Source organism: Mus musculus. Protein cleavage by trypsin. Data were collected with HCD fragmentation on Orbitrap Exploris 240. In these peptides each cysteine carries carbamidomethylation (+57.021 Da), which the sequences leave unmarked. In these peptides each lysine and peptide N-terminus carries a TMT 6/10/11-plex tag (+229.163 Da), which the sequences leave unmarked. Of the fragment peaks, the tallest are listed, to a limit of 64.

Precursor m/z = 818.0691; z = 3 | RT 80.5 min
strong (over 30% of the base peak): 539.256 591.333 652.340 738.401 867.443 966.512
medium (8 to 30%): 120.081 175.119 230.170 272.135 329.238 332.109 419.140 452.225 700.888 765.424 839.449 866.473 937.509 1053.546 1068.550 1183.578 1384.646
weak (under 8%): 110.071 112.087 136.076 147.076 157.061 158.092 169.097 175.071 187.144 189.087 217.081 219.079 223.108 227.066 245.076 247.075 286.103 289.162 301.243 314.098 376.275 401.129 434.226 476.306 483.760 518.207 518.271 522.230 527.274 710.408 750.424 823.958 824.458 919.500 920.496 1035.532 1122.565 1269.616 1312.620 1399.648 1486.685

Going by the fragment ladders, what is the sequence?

The neutral mass calculated from the precursor m/z 818.0691 and charge 3+ is 2451.185 Da.

y ladder (C-terminus first), start = water + proton (19.018):
y1 175.119: +156.101 = R
y2 289.162: +114.043 = N
y3 452.225: +163.063 = Y
y4 539.256: +87.031 = S
y5 652.340: +113.084 = L/I
y6 765.424: +113.084 = L/I
y7 866.473: +101.049 = T
y8 937.509: +71.036 = A
y9 1068.550: +131.041 = M
y10 1183.578: +115.028 = D
y11 1312.620: +129.042 = E
y12 1399.648: +87.028 = S
y13 1486.685: +87.037 = S
The gap from the last y ion to the whole peptide (MH+) is 965.51, which corresponds to a gap (residues unknown)

b series from the N-terminal end, starting value H+ (1.007):
b1 329.238: +328.231 = V with the terminal +229.16
b2 476.306: +147.068 = F
b3 591.333: +115.027 = D
b4 738.401: +147.068 = F
b5 867.443: +129.042 = E
b6 966.512: +99.069 = V
b7 1053.546: +87.034 = S
b9 1269.616: +216.070 = a gap that fits D + T, or E + S (order open)
b10 1384.646: +115.030 = D

The peptide VFDFEVSSEDMATLLSYNR is the match, with a theoretical mass of 2451.183 Da. The mass differences alone cannot distinguish L from I.

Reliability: almost certain, 99%
Fragment annotation: 175.119 [y1], 289.162 [y2], 452.225 [y3], 539.256 [y4], 652.340 [y5], 765.424 [y6], 866.473 [y7], 937.509 [y8], 1068.550 [y9], 1183.578 [y10], 1312.620 [y11], 1399.648 [y12], 1486.685 [y13], 329.238 [b1], 476.306 [b2], 591.333 [b3], 738.401 [b4], 867.443 [b5], 966.512 [b6], 1053.546 [b7], 1269.616 [b9], 1384.646 [b10], 158.092 [y1-NH3], 272.135 [y2-NH3], 522.230 [y4-NH3], 919.500 [y8-H2O], 1035.532 [b7-H2O], 1122.565 [b8-H2O], 301.243 [a1], 710.408 [a4], 839.449 [a5], 147.076 [int SS-CO], 157.061 [int SS-H2O], 175.071 [int SS], 189.087 [int SE-CO], 217.081 [int SE], 219.079 [int DM-CO], 227.066 [int ED-H2O], 245.076 [int ED], 247.075 [int DM], 314.098 [int SED-H2O], 332.109 [int SED], 419.140 [int SSED], 112.087 [immonium R-NH3], 120.081 [immonium F], 136.076 [immonium Y], 230.170 [cleaved tag], 920.496 [y8-H2O isotope]